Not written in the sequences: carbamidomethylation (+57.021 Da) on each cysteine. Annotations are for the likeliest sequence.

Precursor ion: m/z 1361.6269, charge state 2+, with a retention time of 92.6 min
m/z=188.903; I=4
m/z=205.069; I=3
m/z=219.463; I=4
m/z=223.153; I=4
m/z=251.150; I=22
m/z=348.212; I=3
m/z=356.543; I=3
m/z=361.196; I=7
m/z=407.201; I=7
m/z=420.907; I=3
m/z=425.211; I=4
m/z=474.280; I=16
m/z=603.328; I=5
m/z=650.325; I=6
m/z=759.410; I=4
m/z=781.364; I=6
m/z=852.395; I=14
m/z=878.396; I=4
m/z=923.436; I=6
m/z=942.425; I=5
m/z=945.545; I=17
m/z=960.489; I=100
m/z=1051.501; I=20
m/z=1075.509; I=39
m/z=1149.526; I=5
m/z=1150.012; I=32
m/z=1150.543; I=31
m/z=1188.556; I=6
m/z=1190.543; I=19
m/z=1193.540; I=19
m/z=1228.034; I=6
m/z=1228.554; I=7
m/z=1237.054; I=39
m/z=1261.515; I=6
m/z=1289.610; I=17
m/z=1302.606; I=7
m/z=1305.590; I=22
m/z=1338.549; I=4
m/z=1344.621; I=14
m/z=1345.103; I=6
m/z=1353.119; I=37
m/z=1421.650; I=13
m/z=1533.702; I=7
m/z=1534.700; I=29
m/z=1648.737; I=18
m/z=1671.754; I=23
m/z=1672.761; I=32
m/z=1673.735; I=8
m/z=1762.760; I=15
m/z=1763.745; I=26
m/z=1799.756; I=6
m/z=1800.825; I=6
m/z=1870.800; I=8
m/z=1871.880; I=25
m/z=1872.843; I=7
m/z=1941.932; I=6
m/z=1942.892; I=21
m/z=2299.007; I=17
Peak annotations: y2 361.196, y3 474.280, y4 603.328, y6 759.410, y9 960.489, y10 1075.509, y11 1190.543, y12 1289.610, y14 1534.700, y15 1671.754, y21(2+) 1149.526, b2 251.150, b4 425.211, b6 650.325, b7 781.364, b8 852.395, b9 923.436, b10 1051.501, b11 1188.556, b12 1302.606, b16 1762.760, y23-NH3(2+) 1228.034, b4-H2O 407.201, a2 223.153, precursor-NH3(2+) 1353.119, y15 iso1 1672.761
Assignment: LHSSPQMAAQHNMVDDGSGGVEIWR (near certain, 99%)
Modifications: none
Precursor error: +0.2 ppm
Matched intensity: 54%
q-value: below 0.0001
Precursor neutral mass: 2721.239 Da

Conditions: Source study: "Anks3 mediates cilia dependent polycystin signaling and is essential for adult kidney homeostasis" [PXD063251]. Sample species: Mus musculus. Sample conditions: strain: Pkd1 flox/flox; Pax8rtTA; TetOCre; material: primary kidney cell culture; extract: anti-Anks3 immunoprecipitate, 75 kDa gel band. Enzyme: trypsin. Mass spectrometer: Q Exactive Plus.